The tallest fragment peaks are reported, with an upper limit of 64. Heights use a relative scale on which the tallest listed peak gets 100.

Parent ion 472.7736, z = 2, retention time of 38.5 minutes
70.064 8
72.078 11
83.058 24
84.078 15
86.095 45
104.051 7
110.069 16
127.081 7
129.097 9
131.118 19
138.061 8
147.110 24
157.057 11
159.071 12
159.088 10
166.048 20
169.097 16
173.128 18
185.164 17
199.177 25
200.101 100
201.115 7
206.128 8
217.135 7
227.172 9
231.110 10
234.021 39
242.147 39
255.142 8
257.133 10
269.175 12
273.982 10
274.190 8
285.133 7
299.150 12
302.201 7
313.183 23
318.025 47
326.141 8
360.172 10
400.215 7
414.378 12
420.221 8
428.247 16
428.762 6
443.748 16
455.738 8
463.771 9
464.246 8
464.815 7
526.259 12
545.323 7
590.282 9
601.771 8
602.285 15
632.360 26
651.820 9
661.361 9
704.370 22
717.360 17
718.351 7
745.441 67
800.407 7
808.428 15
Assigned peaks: 147.110 y1 +K | 545.323 y5 | 632.360 y6 +S | 745.441 y7 +I | 200.101 b2 +AQ | 313.183 b3 +I | 400.215 b4 +S | 428.247 y8-H2O^2 | 463.771 precursor-H2O^2 | 72.078 immonium V | 86.095 immonium L/I
Call: AQISALVDK - probable
Modified residues: none; Calculated mass: 943.5338 Da; Error: -1.3 ppm; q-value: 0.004; Precursor neutral mass: 943.533 Da

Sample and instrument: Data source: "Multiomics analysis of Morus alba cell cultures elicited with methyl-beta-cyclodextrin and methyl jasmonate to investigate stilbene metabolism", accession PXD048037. The analysed material came from Morus alba. The sample: material: suspension culture cells; extract: total protein, phenol extraction, tryptic digest. The proteins had been digested by trypsin. The mass spectrometer used was 6550 iFunnel Q-TOF LC/MS, with CID as the fragmentation method.